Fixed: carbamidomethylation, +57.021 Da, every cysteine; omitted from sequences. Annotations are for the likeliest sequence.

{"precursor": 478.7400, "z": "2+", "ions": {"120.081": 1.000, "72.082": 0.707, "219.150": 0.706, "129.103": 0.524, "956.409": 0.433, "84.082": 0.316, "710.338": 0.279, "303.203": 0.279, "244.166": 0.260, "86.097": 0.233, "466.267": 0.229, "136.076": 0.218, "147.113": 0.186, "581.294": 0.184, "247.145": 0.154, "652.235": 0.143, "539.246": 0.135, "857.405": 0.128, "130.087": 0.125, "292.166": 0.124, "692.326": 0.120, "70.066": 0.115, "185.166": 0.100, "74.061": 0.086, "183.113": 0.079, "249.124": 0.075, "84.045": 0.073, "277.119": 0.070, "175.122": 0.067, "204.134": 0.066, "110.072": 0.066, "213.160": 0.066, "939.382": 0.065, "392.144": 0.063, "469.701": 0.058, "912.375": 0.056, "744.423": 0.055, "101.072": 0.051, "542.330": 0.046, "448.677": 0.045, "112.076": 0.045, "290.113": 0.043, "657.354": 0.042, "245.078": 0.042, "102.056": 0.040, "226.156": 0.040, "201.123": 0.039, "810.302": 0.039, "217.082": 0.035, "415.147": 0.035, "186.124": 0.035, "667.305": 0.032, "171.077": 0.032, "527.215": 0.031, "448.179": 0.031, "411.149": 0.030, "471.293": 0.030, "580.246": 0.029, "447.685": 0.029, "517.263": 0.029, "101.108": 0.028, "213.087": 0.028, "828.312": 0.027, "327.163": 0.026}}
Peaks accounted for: y1 +K 147.113 | y2 +P 244.166 | y4 +NL 471.293 | y5 +A 542.330 | y6 +D 657.354 | b4 415.147 | y1-18 129.103 | y1-17 130.087 | y2-18 226.156 | a1 84.045 | a2 171.077 | P immonium 70.066 | T immonium 74.061 | K-17 immonium 84.082 | L/I immonium 86.097 | Q immonium 101.072 | K immonium 101.108
Best candidate: [Gln->pyro-Glu]-QSTDANLPK
P(correct): 90%
Mods: cyclisation to pyroglutamate on the N-terminus; Theoretical neutral mass: 955.4611 Da; Intensity explained: 26%; Bonds covered: 5 of 8; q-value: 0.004; Observed mass: 955.465 Da

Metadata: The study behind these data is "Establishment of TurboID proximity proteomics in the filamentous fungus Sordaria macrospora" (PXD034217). Taxon: Sordaria macrospora. The protease here was trypsin. MS used: Q Exactive HF. Note that fragments of known charge are reported as if singly charged.